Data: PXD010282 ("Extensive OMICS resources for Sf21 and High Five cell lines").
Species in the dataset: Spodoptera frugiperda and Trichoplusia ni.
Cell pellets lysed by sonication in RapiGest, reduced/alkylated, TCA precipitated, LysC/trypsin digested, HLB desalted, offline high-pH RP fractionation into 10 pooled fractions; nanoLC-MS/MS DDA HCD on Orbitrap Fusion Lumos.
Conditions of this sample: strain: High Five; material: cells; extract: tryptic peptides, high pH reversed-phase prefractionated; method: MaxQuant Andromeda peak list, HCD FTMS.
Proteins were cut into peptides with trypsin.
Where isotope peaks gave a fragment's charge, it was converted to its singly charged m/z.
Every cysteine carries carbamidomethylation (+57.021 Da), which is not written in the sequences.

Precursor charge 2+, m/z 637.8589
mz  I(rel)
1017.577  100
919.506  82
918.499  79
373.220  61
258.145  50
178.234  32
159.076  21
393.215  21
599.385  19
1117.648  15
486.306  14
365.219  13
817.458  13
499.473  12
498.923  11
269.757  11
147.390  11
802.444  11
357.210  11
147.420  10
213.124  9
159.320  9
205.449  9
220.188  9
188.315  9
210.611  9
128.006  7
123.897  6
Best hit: SAVVTW(diox)LLPTR, 90%
PTMs: dioxidation on W6 | Molecular formula: C58H95N15O17 | Theoretical neutral mass: 1273.7030 Da | Precursor mass error: +0.2 ppm | Explained intensity: 68% | Backbone bonds with an ion: 7 of 10 | Precursor neutral mass: 1273.703 Da | Order taken from the database: S1-A2, P9-R11
Fragment assignments: y3 (373.22), y4 (486.31), y5 (599.39), y6 (817.46), y7 (918.50), y8 (1017.58), b2 (159.08), b3 (258.15), b4 (357.21), y7 M+1 (919.51)